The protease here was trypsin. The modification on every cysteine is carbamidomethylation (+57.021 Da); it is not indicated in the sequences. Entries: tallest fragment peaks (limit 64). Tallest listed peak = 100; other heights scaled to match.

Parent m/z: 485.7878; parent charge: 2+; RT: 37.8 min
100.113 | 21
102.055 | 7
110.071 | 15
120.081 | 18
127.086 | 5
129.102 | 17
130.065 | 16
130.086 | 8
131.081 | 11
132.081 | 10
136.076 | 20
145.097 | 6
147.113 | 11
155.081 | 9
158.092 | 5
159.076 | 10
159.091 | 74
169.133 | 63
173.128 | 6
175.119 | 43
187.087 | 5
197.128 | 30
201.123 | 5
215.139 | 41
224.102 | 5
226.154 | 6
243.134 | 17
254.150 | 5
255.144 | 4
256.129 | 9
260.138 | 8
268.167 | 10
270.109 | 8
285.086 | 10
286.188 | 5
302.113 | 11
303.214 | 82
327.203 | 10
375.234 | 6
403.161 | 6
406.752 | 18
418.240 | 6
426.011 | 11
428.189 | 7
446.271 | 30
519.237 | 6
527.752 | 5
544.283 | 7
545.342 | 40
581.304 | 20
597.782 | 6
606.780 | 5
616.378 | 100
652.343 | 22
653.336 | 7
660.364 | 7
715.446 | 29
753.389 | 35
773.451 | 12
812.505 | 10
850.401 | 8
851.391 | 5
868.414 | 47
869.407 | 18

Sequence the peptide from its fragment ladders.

The neutral mass is 969.561 Da for the 2+ precursor at m/z 485.7878.

The y-ion series, read from the C-terminus, with a start of 19.018 (water plus a proton):
y1 175.119: +156.101 = R
y3 375.234: +200.115 = a gap that could be L/I + S, or T + V
y4 446.271: +71.037 = A
y5 545.342: +99.071 = V
y6 616.378: +71.036 = A
y7 715.446: +99.068 = V
y8 812.505: +97.059 = P
Spacing between the final y ion and MH+: 158.06 = a gap that could be A + S, or G + T

Series: b; read from: N-terminus; start: a proton (1.007):
b2 159.076: +158.069 = a gap that could be A + S, or G + T
b3 256.129: +97.053 = P

Combined: (158.069 Da)PVAVA(200.115 Da)R. These steps give only the mass of each gap.

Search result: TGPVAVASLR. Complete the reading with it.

158.069 Da is TG, whose residues add up to 158.069.
200.115 Da is SL, whose residues add up to 200.116.
Whole peptide: calculated 969.561 Da, measured 969.561.

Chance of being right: 99%
Ion assignments: 175.119 [y(1)], 375.234 [y(3)], 446.271 [y(4)], 545.342 [y(5)], 616.378 [y(6)], 715.446 [y(7)], 812.505 [y(8)], 406.752 [y(8)++], 159.076 [b(2)], 256.129 [b(3)], 158.092 [y(1)-NH3], 131.081 [a(2)], 254.150 [internal GPV], 268.167 [internal PVA]
Probably co-isolated: IEGTWDTAYDKR [z=3] - 243.134 [b(2)], 303.214 [y(2)], 418.240 [y(3)], 581.304 [y(4)], 652.343 [y(5)], 753.389 [y(6)], 868.414 [y(7)]